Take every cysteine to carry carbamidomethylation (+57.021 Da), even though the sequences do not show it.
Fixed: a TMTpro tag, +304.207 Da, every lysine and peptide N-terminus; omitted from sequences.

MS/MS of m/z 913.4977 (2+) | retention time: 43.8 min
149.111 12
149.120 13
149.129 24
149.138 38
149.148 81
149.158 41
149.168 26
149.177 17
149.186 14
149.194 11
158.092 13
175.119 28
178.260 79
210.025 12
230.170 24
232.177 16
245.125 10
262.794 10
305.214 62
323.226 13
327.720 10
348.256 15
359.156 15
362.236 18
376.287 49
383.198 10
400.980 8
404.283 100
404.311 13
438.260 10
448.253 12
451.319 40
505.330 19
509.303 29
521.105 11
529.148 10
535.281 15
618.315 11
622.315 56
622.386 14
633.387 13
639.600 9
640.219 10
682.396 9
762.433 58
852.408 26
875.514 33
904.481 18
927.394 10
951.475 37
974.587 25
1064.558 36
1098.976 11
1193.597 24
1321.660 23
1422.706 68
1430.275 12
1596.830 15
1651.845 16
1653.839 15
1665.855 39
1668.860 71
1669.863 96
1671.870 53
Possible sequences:
- VTQEIVTESSVSSR 0.99
Mods: only the fixed ones | Error: +3.0 ppm | Matched intensity: 43% | Bond coverage: 10 of 13 | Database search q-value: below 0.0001
Explained peaks: y1-17 = 158.092, y1 = 175.119, y2-17 = 245.125, cleaved tag = 305.214, int. TQE = 359.156, a1 = 376.287, b1 = 404.283, y4 = 448.253, b2 = 505.330, y5 = 535.281, y6 = 622.315, b3 = 633.387, b4 = 762.433, y8 = 852.408, b5 = 875.514, p-18(2+) = 904.481, y9 = 951.475, b6 = 974.587, y10 = 1064.558, y11 = 1193.597, y12 = 1321.660, y13 = 1422.706

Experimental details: Sample origin: Mus musculus. Recorded for this sample: material: heart. The protein sample was treated with trypsin for digestion. Fragmentation: HCD; instrument: Orbitrap Fusion Lumos.